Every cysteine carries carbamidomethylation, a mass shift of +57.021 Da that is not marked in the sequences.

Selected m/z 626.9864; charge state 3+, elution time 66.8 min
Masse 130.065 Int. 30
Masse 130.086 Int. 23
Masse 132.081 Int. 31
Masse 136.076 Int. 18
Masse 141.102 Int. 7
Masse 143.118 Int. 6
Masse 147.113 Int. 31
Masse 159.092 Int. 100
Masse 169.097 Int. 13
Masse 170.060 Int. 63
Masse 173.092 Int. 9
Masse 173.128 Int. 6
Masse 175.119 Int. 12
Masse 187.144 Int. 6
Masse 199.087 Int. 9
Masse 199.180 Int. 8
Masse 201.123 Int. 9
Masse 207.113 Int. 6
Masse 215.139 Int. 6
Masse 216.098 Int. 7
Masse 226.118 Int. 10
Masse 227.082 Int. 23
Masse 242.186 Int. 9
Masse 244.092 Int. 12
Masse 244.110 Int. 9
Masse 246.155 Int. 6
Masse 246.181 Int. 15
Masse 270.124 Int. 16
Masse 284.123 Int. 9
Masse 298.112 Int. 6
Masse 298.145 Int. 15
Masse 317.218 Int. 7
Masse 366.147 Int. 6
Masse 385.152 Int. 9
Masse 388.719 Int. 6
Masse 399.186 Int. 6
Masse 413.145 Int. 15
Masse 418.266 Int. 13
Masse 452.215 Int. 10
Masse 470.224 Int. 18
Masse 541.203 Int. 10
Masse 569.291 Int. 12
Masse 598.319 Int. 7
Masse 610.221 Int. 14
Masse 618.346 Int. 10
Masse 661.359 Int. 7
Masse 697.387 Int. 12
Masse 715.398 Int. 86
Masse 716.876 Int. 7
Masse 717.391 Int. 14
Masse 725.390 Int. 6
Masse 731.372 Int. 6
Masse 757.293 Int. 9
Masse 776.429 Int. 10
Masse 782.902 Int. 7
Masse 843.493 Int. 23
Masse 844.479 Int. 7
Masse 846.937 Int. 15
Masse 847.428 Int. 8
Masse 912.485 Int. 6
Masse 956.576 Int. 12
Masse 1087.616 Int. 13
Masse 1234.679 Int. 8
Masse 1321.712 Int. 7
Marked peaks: 147.113 (y1), 246.181 (y2), 317.218 (y3), 418.266 (y4), 618.346 (y6), 715.398 (y7), 843.493 (y8), 956.576 (y9), 1087.616 (y10), 1234.679 (y11), 1321.712 (y12), 661.359 (y12++), 725.390 (y13++), 782.902 (y14++), 846.937 (y16++), 244.110 (b2), 130.086 (y1-NH3), 201.123 (y4-NH3++), 697.387 (y7-H2O), 716.876 (y13-NH3++), 541.203 (b5-NH3), 141.102 (int PA-CO), 169.097 (int PA), 173.092 (int TA), 216.098 (int QS), 242.186 (int LK), 244.092 (int DQ), 366.147 (int SFM), 399.186 (int PAET), 470.224 (int PAETA), 569.291 (int PAETAV), 159.092 (Imm-W)
Candidate peptides: {"WGADQSFMLKPAETAVK": 0.99}
Mods: none
Monoisotopic mass: 1877.9346 Da
Error: +1.5 ppm
Intensity explained: 56%
Bonds covered: 15 of 16
Protein match: Biotin carboxylation domain-containing protein (PANT1444_LOCUS3722, A0A7S0E5T0)
Position in protein: 135-151
Species: Phaeocystis antarctica
Order taken from the database: A12-E13

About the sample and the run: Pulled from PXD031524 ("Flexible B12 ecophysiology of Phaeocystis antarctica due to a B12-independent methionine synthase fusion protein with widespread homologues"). Sample: Phaeocystis antarctica. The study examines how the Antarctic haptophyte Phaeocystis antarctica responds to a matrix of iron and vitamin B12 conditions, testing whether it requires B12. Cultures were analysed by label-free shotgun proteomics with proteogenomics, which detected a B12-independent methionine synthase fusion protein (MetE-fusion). Proteins were proteolysed with trypsin. The mass spectrometer was Q Exactive.